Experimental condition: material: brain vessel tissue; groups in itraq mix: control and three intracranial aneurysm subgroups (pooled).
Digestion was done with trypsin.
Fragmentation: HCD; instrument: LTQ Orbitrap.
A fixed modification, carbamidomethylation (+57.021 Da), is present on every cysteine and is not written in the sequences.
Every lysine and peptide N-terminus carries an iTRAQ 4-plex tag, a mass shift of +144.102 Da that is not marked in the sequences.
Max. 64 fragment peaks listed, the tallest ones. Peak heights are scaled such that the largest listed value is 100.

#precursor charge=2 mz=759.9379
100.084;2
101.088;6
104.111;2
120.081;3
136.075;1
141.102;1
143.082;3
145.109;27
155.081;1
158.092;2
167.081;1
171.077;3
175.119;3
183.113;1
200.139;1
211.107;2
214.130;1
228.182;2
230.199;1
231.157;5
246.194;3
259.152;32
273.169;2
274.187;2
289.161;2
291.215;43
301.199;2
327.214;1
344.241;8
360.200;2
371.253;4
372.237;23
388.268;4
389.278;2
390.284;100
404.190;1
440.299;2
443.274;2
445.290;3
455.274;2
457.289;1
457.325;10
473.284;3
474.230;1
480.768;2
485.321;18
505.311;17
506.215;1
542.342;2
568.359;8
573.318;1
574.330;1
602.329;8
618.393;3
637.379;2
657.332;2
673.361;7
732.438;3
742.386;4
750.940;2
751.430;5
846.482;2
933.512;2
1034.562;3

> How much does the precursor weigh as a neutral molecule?
1517.861 Da. Working: subtract the proton mass 1.00728 from the m/z, then multiply by 2.

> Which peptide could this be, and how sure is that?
{"NILTSNNIDVK": "99%"}

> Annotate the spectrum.
| m/z | ion |
|---|---|
| 145.11 | intact tag |
| 231.16 | a(1) |
| 259.15 | b(1) |
| 274.19 | y(1)-17 |
| 291.22 | y(1) |
| 344.24 | a(2) |
| 372.24 | b(2) |
| 390.28 | y(2) |
| 457.33 | a(3) |
| 485.32 | b(3) |
| 505.31 | y(3) |
| 568.36 | b(4)-18 |
| 574.33 | y(9)(2+) |
| 618.39 | y(4) |
| 732.44 | y(5) |
| 750.94 | parent-18(2+) |
| 751.43 | parent-17(2+) |
| 846.48 | y(6) |
| 933.51 | y(7) |
| 1034.56 | y(8) |

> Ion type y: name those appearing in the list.
y1, y2, y3, y4, y5, y6, y7, y8 and y9.